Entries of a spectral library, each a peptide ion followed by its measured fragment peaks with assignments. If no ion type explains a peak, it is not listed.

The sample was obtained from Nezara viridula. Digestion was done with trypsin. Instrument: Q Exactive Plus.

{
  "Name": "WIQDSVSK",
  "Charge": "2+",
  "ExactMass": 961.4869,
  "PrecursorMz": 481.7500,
  "ions": [[72.08, 243, "immonium V"], [84.08, 104, "immonium K-NH3"], [86.10, 500, "immonium L/I"], [88.04, 85, "immonium D"], [101.07, 131, "immonium Q"], [129.10, 192, "y1-H2O"], [130.09, 73, "y1-NH3"], [147.11, 163, "y1"], [159.09, 591, "immonium W"], [234.14, 256, "y2"], [272.18, 999, "a2"], [300.17, 125, "b2"], [420.24, 163, "y4"], [473.24, 185, "prec-NH3(2+)"], [535.27, 194, "y5"], [645.32, 132, "y6-H2O"], [646.30, 390, "y6-NH3"], [663.33, 665, "y6"], [776.41, 350, "y7"]]
}
Confidence: very strong

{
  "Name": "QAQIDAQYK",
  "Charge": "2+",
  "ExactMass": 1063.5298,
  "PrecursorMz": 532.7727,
  "ions": [[84.04, 275, "immonium Q-NH3"], [84.08, 190, "immonium K-NH3"], [86.10, 339, "immonium L/I"], [101.07, 627, "a1"], [129.10, 246, "y1-H2O"], [130.09, 159, "y1-NH3"], [136.08, 236, "immonium Y"], [147.11, 269, "y1"], [172.11, 266, "a2"], [182.09, 356, "b2-H2O"], [183.08, 298, "b2-NH3"], [200.10, 343, "b2"], [310.15, 95, "b3-H2O"], [310.18, 384, "y2"], [311.13, 927, "b3-NH3"], [315.13, 99, "int(DAQ)"], [328.16, 99, "b3"], [421.21, 79, "y3-NH3"], [424.22, 256, "b4-NH3"], [438.23, 78, "y3"], [509.27, 429, "y4"], [523.77, 999, "prec-H2O(2+)"], [538.26, 191, "b5-H2O"], [607.27, 82, "y5-NH3"], [624.30, 788, "y5"], [737.38, 603, "y6"], [848.41, 239, "y7-NH3"], [865.44, 208, "y7"], [936.48, 103, "y8"]]
}
Confidence: very strong

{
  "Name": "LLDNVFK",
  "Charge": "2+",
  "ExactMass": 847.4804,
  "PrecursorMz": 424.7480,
  "ions": [[84.08, 18, "immonium K-NH3"], [86.10, 999, "immonium L/I"], [120.08, 18, "immonium F"], [129.10, 41, "y1-H2O"], [130.09, 24, "y1-NH3"], [147.11, 49, "y1"], [199.18, 370, "a2"], [227.17, 61, "b2"], [230.08, 81, "int(DN)"], [276.17, 19, "y2-H2O"], [294.18, 157, "y2"], [329.14, 103, "int(DNV)"], [343.16, 36, "int(LDN)"], [393.25, 25, "y3"], [442.23, 29, "int(LDNV)"], [476.21, 15, "int(DNVF)"], [507.29, 51, "y4"], [605.30, 15, "y5-NH3"], [622.32, 289, "y5"], [735.40, 145, "y6"]]
}
Confidence: very strong

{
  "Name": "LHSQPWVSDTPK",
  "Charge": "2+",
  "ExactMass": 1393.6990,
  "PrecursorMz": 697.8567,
  "ions": [[110.07, 168, "immonium H"], [129.10, 42, "y1-H2O"], [223.15, 195, "a2"], [225.10, 63, "int(HS)"], [226.15, 48, "y2-H2O"], [244.17, 230, "y2"], [251.15, 999, "b2"], [284.14, 33, "int(PW)"], [320.17, 126, "b3-H2O"], [338.18, 180, "b3"], [345.21, 111, "y3"], [353.16, 42, "int(HSQ)"], [383.21, 36, "int(PWV)"], [448.23, 107, "b4-H2O"], [466.24, 117, "b4"], [547.27, 110, "y5"], [585.27, 38, "int(PWVSD)"], [632.31, 105, "y11-H2O(2+)"], [641.31, 268, "y11(2+)"], [646.34, 51, "y6"], [686.31, 46, "int(PWVSDT)"], [688.85, 155, "prec-H2O(2+)"], [848.44, 36, "b7"], [911.46, 46, "y8-H2O"], [929.47, 498, "y8"], [1039.52, 38, "y9-H2O"], [1040.50, 108, "y9-NH3"], [1057.53, 97, "y9"], [1126.56, 68, "y10-H2O"], [1144.56, 570, "y10"], [1151.55, 34, "b10"]]
}
Confidence: very strong